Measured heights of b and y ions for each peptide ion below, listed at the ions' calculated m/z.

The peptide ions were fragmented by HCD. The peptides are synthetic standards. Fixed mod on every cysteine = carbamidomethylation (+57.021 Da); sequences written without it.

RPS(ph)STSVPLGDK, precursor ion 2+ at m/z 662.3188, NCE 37
147.113	39	y_1
254.161	51	b_2
262.140	30	y_2
319.161	74	y_3
432.245	18	y_4
529.298	100	y_5
628.366	4	y_6
696.271	3	b_6
795.340	11	b_7
816.446	2	y_8

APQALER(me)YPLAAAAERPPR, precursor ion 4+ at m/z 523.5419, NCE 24
169.097	10	b_2
263.166	1	y_4++
297.156	3	b_3
368.193	4	b_4
383.556	5	y_11+++
390.722	3	b_7++
469.762	6	y_9++
472.253	6	b_8++
494.616	4	y_13+++
526.304	4	y_10++
537.630	13	y_14+++
574.830	16	y_11++
575.325	27	y_15+++
599.004	62	y_16+++
641.690	100	y_17+++
656.362	3	y_12++
674.041	16	y_18+++

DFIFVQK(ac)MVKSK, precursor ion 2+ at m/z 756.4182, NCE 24
147.113	7	y_1
234.145	37	y_2
263.103	70	b_2
362.240	37	y_3
376.187	56	b_3
461.308	13	y_4
523.255	35	b_4
568.828	73	y_9++
592.349	12	y_5
622.324	15	b_5
625.370	69	y_10++
698.905	25	y_11++
762.454	26	y_6
890.513	52	y_7
920.488	15	b_7
989.581	60	y_8
1051.528	16	b_8
1136.650	100	y_9
1150.597	31	b_9
1249.734	14	y_10
1365.724	7	b_11

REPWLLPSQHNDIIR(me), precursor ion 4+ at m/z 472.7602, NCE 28
189.135	5	y_1
261.149	3	y_6+++
285.145	3	b_4++
286.151	3	b_2
302.219	3	y_2
365.196	15	y_9+++
383.204	2	b_3
391.219	6	y_6++
415.303	5	y_3
455.249	3	y_7++
498.765	18	y_8++
530.330	4	y_4
547.291	100	y_9++
569.283	29	b_4
603.833	12	y_10++
644.373	13	y_5
660.375	2	y_11++
682.367	64	b_5
781.432	15	y_6
795.451	6	b_6
909.490	2	y_7
996.522	5	y_8